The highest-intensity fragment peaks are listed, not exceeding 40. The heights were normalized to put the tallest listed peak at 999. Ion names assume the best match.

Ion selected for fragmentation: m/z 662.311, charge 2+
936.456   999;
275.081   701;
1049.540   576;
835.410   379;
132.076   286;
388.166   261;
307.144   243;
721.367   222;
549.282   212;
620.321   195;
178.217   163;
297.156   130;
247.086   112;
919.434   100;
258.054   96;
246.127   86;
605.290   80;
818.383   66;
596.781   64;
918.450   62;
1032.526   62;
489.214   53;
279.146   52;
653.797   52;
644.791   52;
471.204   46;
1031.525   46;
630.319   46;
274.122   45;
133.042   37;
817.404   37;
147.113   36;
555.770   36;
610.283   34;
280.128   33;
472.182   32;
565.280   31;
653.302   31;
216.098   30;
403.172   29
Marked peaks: 147.113: y1 +K; 307.144: y2 +C(+57.02); 549.282: y3 +K(+114.04); 620.321: y4 +A; 721.367: y5 +T; 835.410: y6 +N; 936.456: y7 +T; 1049.540: y8 +L; 605.290: y9²⁺ +C(+57.02); 275.081: b2 +NC(+57.02); 388.166: b3 +L; 489.214: b4 +T; 817.404: y6-H2O; 818.383: y6-NH3; 918.450: y7-H2O; 919.434: y7-NH3; 1031.525: y8-H2O; 596.781: y9-NH3²⁺; 258.054: b2-NH3; 471.204: b4-H2O; 472.182: b4-NH3; 247.086: a2; 653.302: parent-H2O²⁺; 653.797: parent-NH3²⁺; 216.098: internal TN; 246.127: internal C(+57.02)L-CO; 274.122: internal C(+57.02)L; 133.042: C(cam) immonium
Interpretation: NC(+57.02)LTNTAK(+114.04)C(+57.02)K
Confidence: 99%
Mods: carbamidomethylation on C2, a diglycine remnant of ubiquitin on K8 and carbamidomethylation on C9
Calculated monoisotopic mass: 1322.6071 Da
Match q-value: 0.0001
Organism: Homo sapiens
Measured neutral mass: 1322.607 Da
Order not shown by the fragments: none

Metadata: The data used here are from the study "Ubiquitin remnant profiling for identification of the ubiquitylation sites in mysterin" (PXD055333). Taxonomy: Homo sapiens. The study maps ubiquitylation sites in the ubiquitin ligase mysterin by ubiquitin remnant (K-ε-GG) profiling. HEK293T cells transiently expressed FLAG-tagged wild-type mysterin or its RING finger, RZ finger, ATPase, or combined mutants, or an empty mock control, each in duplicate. Recorded for this sample: strain: HEK293T; material: cells; genotype: mysterin RING finger and RZ finger mutant (H4014N/H4509A) overexpression; extract: K-ε-GG ubiquitin remnant peptide enrichment. Peptides were generated by digestion with trypsin. Instrument: Orbitrap Fusion Lumos (fragmentation by HCD).